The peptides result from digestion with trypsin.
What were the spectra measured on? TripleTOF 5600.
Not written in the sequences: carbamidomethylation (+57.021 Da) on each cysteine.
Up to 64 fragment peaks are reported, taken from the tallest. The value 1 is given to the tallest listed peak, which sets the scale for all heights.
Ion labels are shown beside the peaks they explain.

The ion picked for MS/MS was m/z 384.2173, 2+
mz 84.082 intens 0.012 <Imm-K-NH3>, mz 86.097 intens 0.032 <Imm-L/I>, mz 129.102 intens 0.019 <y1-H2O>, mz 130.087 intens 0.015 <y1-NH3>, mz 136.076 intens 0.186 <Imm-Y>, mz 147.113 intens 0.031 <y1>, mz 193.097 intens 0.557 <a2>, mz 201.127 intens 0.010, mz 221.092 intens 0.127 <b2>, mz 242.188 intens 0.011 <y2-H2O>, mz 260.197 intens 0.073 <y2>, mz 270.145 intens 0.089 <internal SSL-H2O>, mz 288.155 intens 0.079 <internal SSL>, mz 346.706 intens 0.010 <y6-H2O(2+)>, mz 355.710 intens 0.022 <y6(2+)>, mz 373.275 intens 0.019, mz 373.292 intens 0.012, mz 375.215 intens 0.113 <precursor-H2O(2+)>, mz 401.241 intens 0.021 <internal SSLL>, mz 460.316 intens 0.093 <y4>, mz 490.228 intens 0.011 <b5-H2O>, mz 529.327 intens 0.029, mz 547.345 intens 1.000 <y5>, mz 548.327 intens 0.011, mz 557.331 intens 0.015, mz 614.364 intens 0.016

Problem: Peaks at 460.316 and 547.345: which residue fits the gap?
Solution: The gap amounts to 87.029; the matching residue is serine (S) at residue mass 87.032.

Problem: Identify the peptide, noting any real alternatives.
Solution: {"GYSSLLK": "99%"}

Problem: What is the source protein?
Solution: Probable ATP-dependent RNA helicase DDX5 (DDX5, P17844), residues 517 to 523.

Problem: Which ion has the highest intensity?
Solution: m/z 547.345 is assigned as y5, that is, the last 5 residues (SSLLK), charge 1+.